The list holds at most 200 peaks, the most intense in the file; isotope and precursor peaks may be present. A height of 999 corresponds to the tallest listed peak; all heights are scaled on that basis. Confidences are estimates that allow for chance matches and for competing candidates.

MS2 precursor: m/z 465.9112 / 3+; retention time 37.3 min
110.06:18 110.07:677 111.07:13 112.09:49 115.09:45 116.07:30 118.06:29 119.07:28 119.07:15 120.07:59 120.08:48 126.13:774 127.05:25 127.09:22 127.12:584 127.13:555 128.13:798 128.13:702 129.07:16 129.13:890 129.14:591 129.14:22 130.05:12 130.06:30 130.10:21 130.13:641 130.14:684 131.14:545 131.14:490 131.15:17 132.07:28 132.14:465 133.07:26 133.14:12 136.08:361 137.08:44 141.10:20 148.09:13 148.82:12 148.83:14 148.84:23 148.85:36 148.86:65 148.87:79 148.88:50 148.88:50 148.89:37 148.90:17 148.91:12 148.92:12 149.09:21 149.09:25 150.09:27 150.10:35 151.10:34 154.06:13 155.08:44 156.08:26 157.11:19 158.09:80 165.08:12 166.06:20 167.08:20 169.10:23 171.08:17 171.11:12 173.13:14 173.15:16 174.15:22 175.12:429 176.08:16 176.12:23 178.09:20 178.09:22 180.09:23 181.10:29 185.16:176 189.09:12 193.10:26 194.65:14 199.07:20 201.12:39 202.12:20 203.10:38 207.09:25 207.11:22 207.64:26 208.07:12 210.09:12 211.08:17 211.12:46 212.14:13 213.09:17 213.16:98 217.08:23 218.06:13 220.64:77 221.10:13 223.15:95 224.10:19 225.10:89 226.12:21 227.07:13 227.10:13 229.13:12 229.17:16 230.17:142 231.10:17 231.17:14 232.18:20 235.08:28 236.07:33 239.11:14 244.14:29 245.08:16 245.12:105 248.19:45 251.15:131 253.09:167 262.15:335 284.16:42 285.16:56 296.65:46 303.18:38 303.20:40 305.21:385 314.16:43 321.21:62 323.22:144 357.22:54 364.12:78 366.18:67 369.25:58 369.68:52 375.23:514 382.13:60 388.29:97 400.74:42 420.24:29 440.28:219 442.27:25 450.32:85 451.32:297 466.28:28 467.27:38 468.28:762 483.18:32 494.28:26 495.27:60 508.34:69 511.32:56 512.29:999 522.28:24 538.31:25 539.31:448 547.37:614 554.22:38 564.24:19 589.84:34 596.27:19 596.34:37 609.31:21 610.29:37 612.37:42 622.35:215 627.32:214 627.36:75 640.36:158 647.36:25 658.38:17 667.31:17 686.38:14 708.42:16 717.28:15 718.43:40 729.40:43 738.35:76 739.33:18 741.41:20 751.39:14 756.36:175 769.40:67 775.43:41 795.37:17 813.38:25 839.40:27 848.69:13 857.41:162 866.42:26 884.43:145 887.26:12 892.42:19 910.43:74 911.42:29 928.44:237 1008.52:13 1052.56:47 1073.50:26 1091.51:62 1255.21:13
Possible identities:
1. [TMTpro]-YATEDHLSR - 99%
Molecular formula: C54[13C]7H95N15[15N]2O20
Monoisotopic mass: 1394.7115 Da
Precursor error: +0.2 ppm
Cleavages seen: 8 of 8
Protein: Transmembrane 4 L6 family member 1 (Tm4sf1, Q64302)
Species: Mus musculus
Observed mass: 1394.712 Da
Residues the ladder does not order: none
Annotated peaks:
- 110.07: imm(H)
- 111.07: imm(H) M+1
- 112.09: imm(R-NH3)
- 126.13: tag reporter
- 127.12: tag reporter
- 127.13: tag reporter
- 128.13: tag reporter
- 128.13: tag reporter
- 129.13: tag reporter
- 129.14: tag reporter
- 129.14: tag reporter
- 130.13: tag reporter
- 130.14: tag reporter
- 131.14: tag reporter
- 131.14: tag reporter
- 131.15: tag reporter
- 132.14: tag reporter
- 133.14: tag reporter
- 136.08: imm(Y)
- 137.08: imm(Y) M+1
- 157.11: y1-H2O
- 158.09: y1-NH3
- 173.13: internal-LS-CO
- 175.12: y1
- 176.12: y1 M+1
- 201.12: internal-LS
- 203.10: internal-TE-CO
- 213.09: internal-TE-H2O
- 217.08: internal-ED-CO
- 223.15: internal-HL-CO
- 225.10: internal-DH-CO
- 227.07: internal-ED-H2O
- 231.10: internal-TE
- 244.14: y2-H2O
- 245.08: internal-ED
- 245.12: y2-NH3
- 251.15: internal-HL
- 253.09: internal-DH
- 262.15: y2
- 305.21: tag ion
- 314.16: y5++
- 357.22: y3-H2O
- 364.12: internal-EDH-H2O
- 366.18: internal-DHL
- 369.68: y6-H2O++
- 375.23: y3
- 382.13: internal-EDH
- 440.28: a1
- 468.28: b1
- 483.18: internal-TEDH
- 494.28: y4-H2O
- 495.27: y4-NH3
- 511.32: a2
- 512.29: y4
- 539.31: b2
- 609.31: y5-H2O
- 610.29: y5-NH3
- 612.37: a3
- 622.35: b3-H2O
- 627.32: y5
- 640.36: b3
- 738.35: y6-H2O
- 739.33: y6-NH3
- 741.41: a4
- 751.39: b4-H2O
- 756.36: y6
- 769.40: b4
- 839.40: y7-H2O
- 857.41: y7
- 866.42: b5-H2O
- 884.43: b5
- 910.43: y8-H2O
- 911.42: y8-NH3
- 928.44: y8

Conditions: Organism of origin: Mus musculus. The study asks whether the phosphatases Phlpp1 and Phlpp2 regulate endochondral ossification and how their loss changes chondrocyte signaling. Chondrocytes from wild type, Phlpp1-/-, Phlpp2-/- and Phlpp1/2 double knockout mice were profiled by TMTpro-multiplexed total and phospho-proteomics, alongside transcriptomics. Recorded for this sample: material: chondrocytes; extract: total protein (unenriched); fraction: 05. Enzymatic digestion was performed using trypsin. The experiment used Orbitrap Fusion Lumos as its mass spectrometer.